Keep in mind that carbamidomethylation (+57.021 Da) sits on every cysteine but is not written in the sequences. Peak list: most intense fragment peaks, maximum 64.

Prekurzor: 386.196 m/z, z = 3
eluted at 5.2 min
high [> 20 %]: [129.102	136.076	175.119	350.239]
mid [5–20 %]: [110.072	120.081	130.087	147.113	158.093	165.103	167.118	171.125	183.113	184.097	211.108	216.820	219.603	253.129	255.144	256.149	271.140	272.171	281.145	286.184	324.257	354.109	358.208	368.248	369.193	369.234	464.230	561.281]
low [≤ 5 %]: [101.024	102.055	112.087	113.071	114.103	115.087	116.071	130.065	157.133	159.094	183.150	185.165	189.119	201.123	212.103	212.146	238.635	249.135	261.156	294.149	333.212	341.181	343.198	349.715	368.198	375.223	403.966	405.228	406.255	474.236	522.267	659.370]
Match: K[+100.0160]HGVYNPNK
Probability correct: 0.98
Formula: C51H77N15O16; Calculated monoisotopic mass: 1155.5673 Da; Explained intensity: 20%; Stretches of unproven order: K1-G3, Y5-N6
Assigned peaks:
H immonium: 110.072
y1-H2O: 129.102
y1-NH3: 130.087
Y immonium: 136.076
y1: 147.113
a1: 201.123
b3++: 212.103
y2: 261.156
y3-NH3: 341.181
y3: 358.208
b4: 522.267

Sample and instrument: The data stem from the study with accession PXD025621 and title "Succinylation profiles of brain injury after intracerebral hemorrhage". This sample is of Mus musculus origin. Sample details: strain: C57BL/6; material: brain tissue; treatment: sham (saline injection); time: 3 days after surgery; extract: succinyllysine-enriched peptides. The proteins had been digested by trypsin. The instrument was Q Exactive HF, and the fragmentation method was HCD.